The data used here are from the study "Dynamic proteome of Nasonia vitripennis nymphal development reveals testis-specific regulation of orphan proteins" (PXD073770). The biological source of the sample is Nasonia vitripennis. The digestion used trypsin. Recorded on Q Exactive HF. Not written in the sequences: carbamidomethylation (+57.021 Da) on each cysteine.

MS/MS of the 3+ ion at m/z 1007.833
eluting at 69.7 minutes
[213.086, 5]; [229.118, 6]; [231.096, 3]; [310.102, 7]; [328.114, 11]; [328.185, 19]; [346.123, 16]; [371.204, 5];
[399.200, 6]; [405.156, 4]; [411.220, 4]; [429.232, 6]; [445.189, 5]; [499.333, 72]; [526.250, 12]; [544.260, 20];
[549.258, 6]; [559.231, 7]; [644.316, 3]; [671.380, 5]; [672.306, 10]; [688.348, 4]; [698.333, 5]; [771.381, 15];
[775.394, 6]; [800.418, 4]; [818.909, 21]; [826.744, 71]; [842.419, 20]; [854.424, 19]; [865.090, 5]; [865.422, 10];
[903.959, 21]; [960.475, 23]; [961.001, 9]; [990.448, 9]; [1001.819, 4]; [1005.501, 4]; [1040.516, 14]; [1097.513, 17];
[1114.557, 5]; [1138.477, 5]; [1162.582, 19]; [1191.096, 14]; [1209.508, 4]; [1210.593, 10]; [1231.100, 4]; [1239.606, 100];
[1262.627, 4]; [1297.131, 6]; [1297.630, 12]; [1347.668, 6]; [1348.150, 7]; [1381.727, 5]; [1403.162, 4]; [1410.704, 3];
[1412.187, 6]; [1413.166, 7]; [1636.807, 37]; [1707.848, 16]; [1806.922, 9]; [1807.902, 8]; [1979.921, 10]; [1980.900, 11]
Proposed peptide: VVETDPGPFCIVAPETVIHCEGDPVKR, probability 0.99
Mods: only the fixed ones; Chemical formula: C132H209N35O42S2; Theoretical neutral mass: 3020.4736 Da; Matched intensity: 68%; Protein's organism: Nasonia vitripennis; Residues the ladder does not order: P8-F9, C10-I11, P14-E15, T16-V17, H19-C20, G22-D23, P24-R27
Labelled peaks:
int. DP: 213.09
int. VE: 229.12
int. ET: 231.10
int. ETD-H2O: 328.11
b3: 328.19
int. ETD: 346.12
int. PGPF: 399.20
int. PFC: 405.16
b4-H2O: 411.22
b4: 429.23
int. VETD: 445.19
y4: 499.33
b5-H2O: 526.25
b5: 544.26
y9(2+): 549.26
int. PGPFC: 559.23
y6: 671.38
int. PFCIVA: 688.35
b7: 698.33
y7: 800.42
y14(2+): 818.91
y15(2+): 854.42
y16(2+): 903.96
prec-H2O(3+): 1001.82
y18(2+): 1040.52
y9: 1097.51
y20(2+): 1162.58
y21(2+): 1191.10
y10: 1210.59
y22-NH3(2+): 1231.10
y22(2+): 1239.61
y23(2+): 1297.13
y23(2+) M+1: 1297.63
y24(2+): 1347.67
y25-H2O(2+): 1403.16
y12: 1410.70
y25(2+): 1412.19
y14: 1636.81
y15: 1707.85
y16: 1806.92